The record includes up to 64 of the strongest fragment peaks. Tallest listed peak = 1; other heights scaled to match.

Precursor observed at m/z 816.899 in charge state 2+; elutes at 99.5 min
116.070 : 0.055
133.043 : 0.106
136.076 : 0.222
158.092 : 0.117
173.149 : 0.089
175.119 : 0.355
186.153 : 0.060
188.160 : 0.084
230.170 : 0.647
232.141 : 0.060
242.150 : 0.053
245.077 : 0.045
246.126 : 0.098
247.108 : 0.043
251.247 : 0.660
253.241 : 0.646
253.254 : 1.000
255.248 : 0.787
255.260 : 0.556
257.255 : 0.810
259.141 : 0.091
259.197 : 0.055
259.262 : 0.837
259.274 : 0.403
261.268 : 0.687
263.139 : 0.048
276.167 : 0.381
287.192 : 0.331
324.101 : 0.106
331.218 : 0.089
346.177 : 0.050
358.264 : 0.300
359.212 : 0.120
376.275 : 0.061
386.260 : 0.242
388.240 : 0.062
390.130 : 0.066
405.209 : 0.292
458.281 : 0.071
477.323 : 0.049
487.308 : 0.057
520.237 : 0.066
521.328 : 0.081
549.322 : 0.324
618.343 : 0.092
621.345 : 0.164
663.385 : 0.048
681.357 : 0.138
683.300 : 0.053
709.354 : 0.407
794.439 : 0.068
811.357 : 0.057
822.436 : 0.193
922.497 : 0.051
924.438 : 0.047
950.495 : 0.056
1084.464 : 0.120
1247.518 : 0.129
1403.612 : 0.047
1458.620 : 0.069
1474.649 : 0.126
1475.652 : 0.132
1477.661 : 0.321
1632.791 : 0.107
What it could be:
1. [TMT6plex]-GVYC[Carbamidomethyl]LQYDETR	confident, 99%
Molecular formula: C68[13C]4H110N17[15N]O23S; Monoisotopic mass: 1631.7816 Da; Cleavages seen: 10 of 10; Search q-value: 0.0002; From protein: F-box and WD-40 domain protein 1/11 (MGAL_10B061111, A0A8B6D351); Residues: 217-227; Taxon: Mytilus galloprovincialis; Observed mass: 1631.783 Da; Order taken from the database: none
Peak identities: 133.043 -> imm(C(cam)), 136.076 -> imm(Y), 158.092 -> y1-NH3, 175.119 -> y1, 230.170 -> intact tag, 259.141 -> y2-NH3, 259.197 -> a1, 276.167 -> y2, 287.192 -> b1, 358.264 -> a2, 386.260 -> b2, 405.209 -> y3, 520.237 -> y4, 521.328 -> a3, 549.322 -> b3, 681.357 -> a4, 683.300 -> y5, 709.354 -> b4, 794.439 -> a5, 811.357 -> y6, 822.436 -> b5, 922.497 -> a6, 924.438 -> y7, 950.495 -> b6, 1084.464 -> y8, 1632.791 -> parent

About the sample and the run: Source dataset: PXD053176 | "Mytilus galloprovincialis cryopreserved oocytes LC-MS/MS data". The sample was sourced from Mytilus galloprovincialis. Experimental condition: material: oocytes; multiplexed conditions: seawater control, DMSO 1.5 M, ethylene glycol 1.5 M, each cryoprotectant with flash freezing or monitored slow freezing; fraction: 3. The enzyme used for digestion was trypsin. The data come from LTQ Orbitrap Elite.